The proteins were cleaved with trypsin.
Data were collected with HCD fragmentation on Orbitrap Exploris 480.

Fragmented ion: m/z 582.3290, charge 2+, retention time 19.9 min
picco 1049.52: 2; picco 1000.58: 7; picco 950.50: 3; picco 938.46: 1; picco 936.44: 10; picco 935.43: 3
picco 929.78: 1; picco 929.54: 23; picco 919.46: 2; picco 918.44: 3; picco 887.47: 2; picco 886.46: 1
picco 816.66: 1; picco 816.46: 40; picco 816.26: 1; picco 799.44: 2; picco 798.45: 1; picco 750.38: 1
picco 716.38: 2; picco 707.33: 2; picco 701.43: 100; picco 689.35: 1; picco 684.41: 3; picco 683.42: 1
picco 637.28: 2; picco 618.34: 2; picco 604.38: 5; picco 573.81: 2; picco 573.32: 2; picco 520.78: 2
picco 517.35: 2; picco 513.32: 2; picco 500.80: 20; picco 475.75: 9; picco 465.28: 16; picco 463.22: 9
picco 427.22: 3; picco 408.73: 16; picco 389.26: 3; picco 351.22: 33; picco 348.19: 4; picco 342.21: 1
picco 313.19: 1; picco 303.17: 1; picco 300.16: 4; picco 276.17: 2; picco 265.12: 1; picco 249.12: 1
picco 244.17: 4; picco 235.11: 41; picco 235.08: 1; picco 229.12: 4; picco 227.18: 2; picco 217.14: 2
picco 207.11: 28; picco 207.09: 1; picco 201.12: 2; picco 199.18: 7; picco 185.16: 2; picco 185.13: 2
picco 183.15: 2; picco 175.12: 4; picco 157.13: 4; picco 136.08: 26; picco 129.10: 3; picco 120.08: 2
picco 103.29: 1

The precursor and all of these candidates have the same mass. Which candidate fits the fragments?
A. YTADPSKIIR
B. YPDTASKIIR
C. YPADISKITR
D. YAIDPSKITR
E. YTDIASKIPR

Option D. Matched b and y fragment ions: 4 for A, 3 for B, 7 for C, 16 for D and 4 for E.

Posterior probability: 99%
What each peak is:
175.12 y1
276.17 y2
389.26 y3
517.35 y4
604.38 y5
701.43 y6
351.22 y6(2+)
816.46 y7
408.73 y7(2+)
929.54 y8
465.28 y8(2+)
1000.58 y9
500.80 y9(2+)
235.11 b2
348.19 b3
463.22 b4
683.42 y6-H2O
684.41 y6-NH3
342.21 y6-H2O(2+)
798.45 y7-H2O
207.11 a2
573.32 precursor-H2O(2+)
573.81 precursor-NH3(2+)
157.13 int. AI-CO
185.13 int. AI
201.12 int. ID-CO
229.12 int. ID
300.16 int. AID
313.19 int. PSK
136.08 immonium Y